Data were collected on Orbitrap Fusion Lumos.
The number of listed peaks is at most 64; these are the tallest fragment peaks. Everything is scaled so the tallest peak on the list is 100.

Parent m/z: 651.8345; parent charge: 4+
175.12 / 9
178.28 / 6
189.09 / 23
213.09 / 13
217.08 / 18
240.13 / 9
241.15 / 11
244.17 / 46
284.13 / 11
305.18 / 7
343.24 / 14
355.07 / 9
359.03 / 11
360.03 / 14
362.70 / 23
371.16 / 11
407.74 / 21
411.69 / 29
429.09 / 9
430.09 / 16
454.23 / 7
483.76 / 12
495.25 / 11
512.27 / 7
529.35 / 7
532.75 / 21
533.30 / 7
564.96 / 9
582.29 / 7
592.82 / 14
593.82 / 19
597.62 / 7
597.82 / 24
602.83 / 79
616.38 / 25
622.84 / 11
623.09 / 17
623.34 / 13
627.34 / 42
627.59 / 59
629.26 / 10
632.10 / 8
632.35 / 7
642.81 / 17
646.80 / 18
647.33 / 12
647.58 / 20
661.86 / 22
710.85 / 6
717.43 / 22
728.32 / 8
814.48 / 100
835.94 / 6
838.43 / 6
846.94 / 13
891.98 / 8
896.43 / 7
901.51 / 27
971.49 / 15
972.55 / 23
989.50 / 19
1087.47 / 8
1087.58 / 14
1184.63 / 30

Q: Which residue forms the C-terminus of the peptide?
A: R (arginine).

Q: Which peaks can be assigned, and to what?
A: 175.12: y1+, 529.35: y4+, 616.38: y5+, 717.43: y6+, 814.48: y7+, 407.74: y7++, 901.51: y8+, 972.55: y9+, 1087.58: y10+, 1184.63: y11+, 592.82: y11++, 891.98: y16++, 411.69: b6++, 532.75: b8++, 582.29: b9++, 646.80: b10++, 710.85: b11++, 597.62: b15+++, 241.15: b4-H3PO4++, 305.18: b5-H3PO4++, 362.70: b6-H3PO4++, 483.76: b8-H3PO4++, 533.30: b9-H3PO4++, 597.82: b10-H3PO4++, 661.86: b11-H3PO4++, 846.94: b15-H3PO4++, 627.34: p-H3PO4++++, 647.33: p-H2O++++, 647.58: p-NH3++++, 189.09: int(TS), 213.09: int(PD), 284.13: int(PDA), 371.16: int(PDAS), 627.59: p-H3PO4++++ 13C

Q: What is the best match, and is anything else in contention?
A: RRVS(ph)QDLEVEKPDASPTSLQLR
Confidence in the match: confident, 99%

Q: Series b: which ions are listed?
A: b6, b8, b9, b10, b11 and b15.

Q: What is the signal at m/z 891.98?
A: The peak at m/z 891.98 comes from y16++, that is, the last 16 residues (LEVEKPDASPTSLQLR), charge 2+.